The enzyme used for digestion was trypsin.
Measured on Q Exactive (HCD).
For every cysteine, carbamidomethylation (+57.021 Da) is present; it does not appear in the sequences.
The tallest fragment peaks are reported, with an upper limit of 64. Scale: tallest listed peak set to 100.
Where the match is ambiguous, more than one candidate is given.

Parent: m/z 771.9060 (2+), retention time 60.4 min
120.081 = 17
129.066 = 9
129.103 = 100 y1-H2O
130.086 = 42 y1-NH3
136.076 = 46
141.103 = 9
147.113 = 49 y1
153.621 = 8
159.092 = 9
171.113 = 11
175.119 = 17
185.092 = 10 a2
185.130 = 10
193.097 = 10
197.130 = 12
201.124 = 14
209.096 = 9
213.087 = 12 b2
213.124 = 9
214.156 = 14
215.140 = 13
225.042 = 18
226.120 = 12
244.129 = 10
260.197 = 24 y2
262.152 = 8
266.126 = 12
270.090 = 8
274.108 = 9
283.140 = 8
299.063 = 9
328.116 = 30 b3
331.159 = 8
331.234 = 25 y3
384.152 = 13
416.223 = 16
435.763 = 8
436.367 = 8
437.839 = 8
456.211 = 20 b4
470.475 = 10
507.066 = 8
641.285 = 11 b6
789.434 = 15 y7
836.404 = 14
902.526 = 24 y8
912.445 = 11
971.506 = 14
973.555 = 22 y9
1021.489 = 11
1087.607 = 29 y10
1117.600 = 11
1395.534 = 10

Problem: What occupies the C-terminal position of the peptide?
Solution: The residue is lysine (K).

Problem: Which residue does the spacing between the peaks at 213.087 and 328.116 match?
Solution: Measured gap 115.029 versus residue mass 115.027: a match to aspartate (D).

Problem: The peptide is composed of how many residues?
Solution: Residue count: 14.

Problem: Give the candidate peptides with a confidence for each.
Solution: PDDKNALEESIALK, probability 99%

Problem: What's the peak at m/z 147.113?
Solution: The peak at m/z 147.113 is assigned to y1, which represents the last residue (K), charge 1+.

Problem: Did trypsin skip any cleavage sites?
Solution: Total missed: 1 (after K4).